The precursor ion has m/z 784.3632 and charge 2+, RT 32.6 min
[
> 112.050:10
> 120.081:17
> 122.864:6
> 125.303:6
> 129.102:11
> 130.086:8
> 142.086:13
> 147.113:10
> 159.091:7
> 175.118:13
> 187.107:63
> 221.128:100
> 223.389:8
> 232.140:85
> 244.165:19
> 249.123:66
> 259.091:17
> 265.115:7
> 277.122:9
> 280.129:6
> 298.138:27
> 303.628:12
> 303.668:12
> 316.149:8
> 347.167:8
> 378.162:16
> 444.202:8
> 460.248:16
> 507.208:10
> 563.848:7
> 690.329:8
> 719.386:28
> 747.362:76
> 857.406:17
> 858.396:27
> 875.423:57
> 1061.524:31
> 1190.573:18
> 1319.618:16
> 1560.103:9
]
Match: TFEEK(+58.01)QGTEIDGR
Match confidence: 0.75
Other contenders: none close
Neutral mass: 1566.712 Da
Peaks accounted for:
y1: 175.118
y2: 232.140
y3: 347.167
y4: 460.248
y6: 690.329
y7: 747.362
y8: 875.423
y9: 1061.524
y10: 1190.573
y11: 1319.618
b2: 249.123
b3: 378.162
b4: 507.208
y8-H2O: 857.406
y8-NH3: 858.396
a2: 221.128
internal-EE: 259.091
internal-EK(+58.01)-H2O: 298.138
internal-EK(+58.01): 316.149
imm. F: 120.081

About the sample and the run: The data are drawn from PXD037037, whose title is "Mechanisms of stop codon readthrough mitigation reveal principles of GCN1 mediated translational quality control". The study's record names Caenorhabditis elegans and Homo sapiens. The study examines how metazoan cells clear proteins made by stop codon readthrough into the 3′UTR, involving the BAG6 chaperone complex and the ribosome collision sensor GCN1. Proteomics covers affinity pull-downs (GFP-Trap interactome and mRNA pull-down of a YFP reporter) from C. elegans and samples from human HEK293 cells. For digestion, trypsin was used. Fragmentation: HCD; instrument: Q Exactive HF.